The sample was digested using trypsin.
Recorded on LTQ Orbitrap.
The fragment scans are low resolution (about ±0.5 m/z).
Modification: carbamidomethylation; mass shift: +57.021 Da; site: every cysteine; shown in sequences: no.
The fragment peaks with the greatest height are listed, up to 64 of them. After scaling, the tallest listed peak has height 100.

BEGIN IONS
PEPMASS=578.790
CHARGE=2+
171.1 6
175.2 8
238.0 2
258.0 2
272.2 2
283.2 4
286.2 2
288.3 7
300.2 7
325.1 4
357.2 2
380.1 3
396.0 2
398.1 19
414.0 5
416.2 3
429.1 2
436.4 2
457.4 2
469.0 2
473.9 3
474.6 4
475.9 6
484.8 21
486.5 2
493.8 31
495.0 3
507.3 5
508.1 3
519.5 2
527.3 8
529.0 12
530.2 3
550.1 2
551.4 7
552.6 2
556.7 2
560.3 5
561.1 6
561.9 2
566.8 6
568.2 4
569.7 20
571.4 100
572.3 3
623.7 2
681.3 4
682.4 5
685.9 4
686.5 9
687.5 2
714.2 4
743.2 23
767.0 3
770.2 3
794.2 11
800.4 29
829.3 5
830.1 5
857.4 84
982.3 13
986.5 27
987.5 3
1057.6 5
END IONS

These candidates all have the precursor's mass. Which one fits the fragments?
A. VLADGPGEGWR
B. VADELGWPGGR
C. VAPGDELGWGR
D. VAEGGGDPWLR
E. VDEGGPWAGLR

Option D. Matching b and y ions: 5 for A, 10 for B, 11 for C, 18 for D and 6 for E.

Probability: 99%
Matched peaks:
y1 +R 175.2
y2 +L 288.3
y4 +PW 571.4
y5 +D 686.5
y6 +G 743.2
y7 +G 800.4
y8 +G 857.4
y9 +E 986.5
y9^2+ 493.8
y10 +A 1057.6
b2 +VA 171.1
b3 +E 300.2
b4 +G 357.2
b10 982.3
y9-H2O^2+ 484.8
b7-H2O 568.2
a3 272.2
parent-H2O^2+ 569.7
y4 13C 572.3
y5 13C 687.5
y9 13C 987.5